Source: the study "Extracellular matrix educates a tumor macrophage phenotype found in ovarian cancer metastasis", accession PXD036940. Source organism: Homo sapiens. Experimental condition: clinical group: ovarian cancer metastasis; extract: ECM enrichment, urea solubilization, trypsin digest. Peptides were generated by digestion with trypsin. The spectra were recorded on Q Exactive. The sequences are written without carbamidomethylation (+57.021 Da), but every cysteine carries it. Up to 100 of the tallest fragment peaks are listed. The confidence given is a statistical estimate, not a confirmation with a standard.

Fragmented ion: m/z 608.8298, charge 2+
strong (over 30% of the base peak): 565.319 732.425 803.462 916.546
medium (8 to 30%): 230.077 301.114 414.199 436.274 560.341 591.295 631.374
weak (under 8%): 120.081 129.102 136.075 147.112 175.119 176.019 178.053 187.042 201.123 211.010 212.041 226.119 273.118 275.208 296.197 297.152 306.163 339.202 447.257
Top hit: [+43.0058]-DAALATALGDKK (0.80)
Fragment annotation:
- y8, 803.462
- y9, 916.546
- y7, 732.425
- b3, 301.114
- b2, 230.077
- y6, 631.374
- y5, 560.341
- b4, 414.199
- y2, 275.208
- y4, 447.257
- y1-H2O, 129.102
- y1, 147.112
- a3, 273.118